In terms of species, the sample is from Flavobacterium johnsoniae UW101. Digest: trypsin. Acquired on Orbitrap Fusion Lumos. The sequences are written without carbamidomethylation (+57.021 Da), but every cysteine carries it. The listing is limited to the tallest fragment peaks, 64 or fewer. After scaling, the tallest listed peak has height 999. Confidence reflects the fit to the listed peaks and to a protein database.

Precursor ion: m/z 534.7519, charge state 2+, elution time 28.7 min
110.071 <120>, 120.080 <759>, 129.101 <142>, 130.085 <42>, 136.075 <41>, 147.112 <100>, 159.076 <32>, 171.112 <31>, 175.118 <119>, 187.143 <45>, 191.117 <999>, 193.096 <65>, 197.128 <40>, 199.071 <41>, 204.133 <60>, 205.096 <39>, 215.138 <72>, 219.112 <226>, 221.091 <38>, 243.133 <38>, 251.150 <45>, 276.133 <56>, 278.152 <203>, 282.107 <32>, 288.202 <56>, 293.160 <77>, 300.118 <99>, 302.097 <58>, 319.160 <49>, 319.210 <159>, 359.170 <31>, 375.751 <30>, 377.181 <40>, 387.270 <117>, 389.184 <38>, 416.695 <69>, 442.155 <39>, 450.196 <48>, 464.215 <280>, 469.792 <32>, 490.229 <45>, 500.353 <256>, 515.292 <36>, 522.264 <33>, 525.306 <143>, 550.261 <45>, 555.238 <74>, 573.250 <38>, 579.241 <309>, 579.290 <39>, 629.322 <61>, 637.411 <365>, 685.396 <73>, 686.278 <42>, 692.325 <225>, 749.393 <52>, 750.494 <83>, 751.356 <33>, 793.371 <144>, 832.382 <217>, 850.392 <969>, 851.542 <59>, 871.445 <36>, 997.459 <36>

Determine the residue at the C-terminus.
Residue: lysine (K).

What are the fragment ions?
y1 +K = 147.112, y2 +M = 278.152, y4 +GE = 464.215, y5 +D = 579.241, y6 +I = 692.325, y7 +T = 793.371, y8 +G = 850.392, y9 +F = 997.459, b2 +AF = 219.112, b3 +G = 276.133, b4 +T = 377.181, y1-18 = 129.101, y1-17 = 130.085, y3-18 = 389.184, y8-18 = 832.382, y8-18^2+ = 416.695, y9-18^2+ = 490.229, b4-18 = 359.170, a2 = 191.117, int GT = 159.076, int TI-28 = 187.143, int TI-18 = 197.128, int FG = 205.096, int TI = 215.138, int DGE = 302.097, immonium F = 120.080

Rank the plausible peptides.
  AFGTIDGEMK | secure

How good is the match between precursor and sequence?
The error is -6.1 ppm, given a calculated m/z of 534.7551.

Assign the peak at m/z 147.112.
The annotation at m/z 147.112 is y1, which stands for the last residue (K), charge 1+.